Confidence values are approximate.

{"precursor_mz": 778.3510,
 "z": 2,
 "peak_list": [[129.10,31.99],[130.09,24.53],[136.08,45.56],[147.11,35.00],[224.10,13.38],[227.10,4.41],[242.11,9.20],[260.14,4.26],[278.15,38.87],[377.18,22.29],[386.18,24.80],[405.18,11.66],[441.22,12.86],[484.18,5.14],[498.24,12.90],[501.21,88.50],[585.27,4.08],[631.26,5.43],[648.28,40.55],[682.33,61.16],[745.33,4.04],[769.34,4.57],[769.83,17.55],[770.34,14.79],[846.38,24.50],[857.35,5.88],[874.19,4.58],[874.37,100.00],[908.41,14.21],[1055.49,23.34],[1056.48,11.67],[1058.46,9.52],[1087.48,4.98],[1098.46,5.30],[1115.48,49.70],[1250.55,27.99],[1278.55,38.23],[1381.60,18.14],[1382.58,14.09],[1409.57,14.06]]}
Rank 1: RNDDFPEPSGYMK
ID confidence: very strong
Modifications: none | Monoisotopic mass: 1554.6773 Da | Bonds covered: 10 of 12 | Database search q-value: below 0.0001 | Order taken from the database: R1-D3
Peaks accounted for: 874.37 b7+, 501.21 b4+, 682.33 y6+, 1115.48 b10+, 136.08 immonium Y, 648.28 b5+, 278.15 y2+, 1278.55 b11+, 147.11 y1+, 129.10 y1-H2O+, 1250.55 a11+, 386.18 b3+, 130.09 y1-NH3+, 846.38 a7+, 1055.49 y9+, 769.83 prec-NH3++, 908.41 y8+, 1382.58 y12-NH3+, 224.10 internal PSG-H2O, 498.24 y4+, 441.22 y3+, 405.18 internal PSGY, 1058.46 b9+, 242.11 internal PSG, 857.35 b7-NH3+, 631.26 b11-NH3++, 1098.46 b10-NH3+, 484.18 b4-NH3+, 1087.48 a10+, 769.34 prec-H2O++, 227.10 internal PE, 260.14 y2-H2O+, 585.27 y5+, 745.33 b6+

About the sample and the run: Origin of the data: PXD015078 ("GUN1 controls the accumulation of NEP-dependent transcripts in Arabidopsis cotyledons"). Species of origin: Arabidopsis thaliana. Experimental condition: strain: Col-0; genotype: wild type; material: seedlings (cotyledons); treatment: none (no lincomycin); time: 6 days after sowing; extract: soluble protein fraction. Digestion of the proteins employed trypsin. The instrument in this experiment was Q Exactive.